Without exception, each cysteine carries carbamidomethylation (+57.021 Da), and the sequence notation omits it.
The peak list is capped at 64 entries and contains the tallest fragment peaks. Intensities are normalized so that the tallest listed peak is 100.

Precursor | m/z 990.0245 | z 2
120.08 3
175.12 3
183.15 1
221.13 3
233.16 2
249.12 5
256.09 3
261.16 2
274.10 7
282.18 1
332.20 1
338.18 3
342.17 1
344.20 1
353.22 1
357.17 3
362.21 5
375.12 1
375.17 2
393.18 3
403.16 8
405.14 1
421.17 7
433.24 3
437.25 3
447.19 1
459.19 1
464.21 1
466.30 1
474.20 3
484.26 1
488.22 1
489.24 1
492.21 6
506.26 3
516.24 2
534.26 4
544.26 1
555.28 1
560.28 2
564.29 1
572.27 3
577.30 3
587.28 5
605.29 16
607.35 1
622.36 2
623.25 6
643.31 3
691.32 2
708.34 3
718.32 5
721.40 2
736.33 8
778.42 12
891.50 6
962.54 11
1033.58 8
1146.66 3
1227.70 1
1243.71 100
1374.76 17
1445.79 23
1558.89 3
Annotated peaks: 1243.71 = y12, 1445.79 = y14, 1374.76 = y13, 605.29 = b6, 778.42 = y7, 962.54 = y9, 736.33 = b7, 403.16 = b4-18, 1033.58 = y10, 274.10 = b3, 421.17 = b4, 891.50 = y8, 587.28 = b6-18, 718.32 = b7-18, 249.12 = TF internal, 362.21 = TFI internal, 534.26 = b5, 506.26 = a5, 120.08 = immonium F, 1558.89 = y15, 256.09 = b3-18, 1146.66 = y11, 338.18 = y2, 393.18 = a4, 175.12 = y1, 577.30 = a6, 437.25 = y3, 433.24 = TFIA internal, 221.13 = TF-28 internal, 708.34 = a7, 516.24 = b5-18, 261.16 = FI internal, 622.36 = y12^2, 721.40 = y6, 233.16 = FI-28 internal, 282.18 = PLA internal, 332.20 = FIA internal, 466.30 = PLAAI internal, 353.22 = PLAA internal, 344.20 = TFI-18 internal, 607.35 = y5
Proposed sequence: GDTFIAMPLAAIGNAVVYR
How sure: near certain
PTMs: none
Calculated mass: 1978.0346 Da
Mass error: -0.1 ppm
Explained intensity: 87%
Bond coverage: 15 of 18
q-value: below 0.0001
Precursor neutral mass: 1978.034 Da
Residues the ladder does not order: G1-T3, A15-V16

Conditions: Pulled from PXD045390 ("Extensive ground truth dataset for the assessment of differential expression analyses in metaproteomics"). The enzyme used for digestion was trypsin. Note that the data were acquired on Orbitrap Exploris 480 with HCD fragmentation.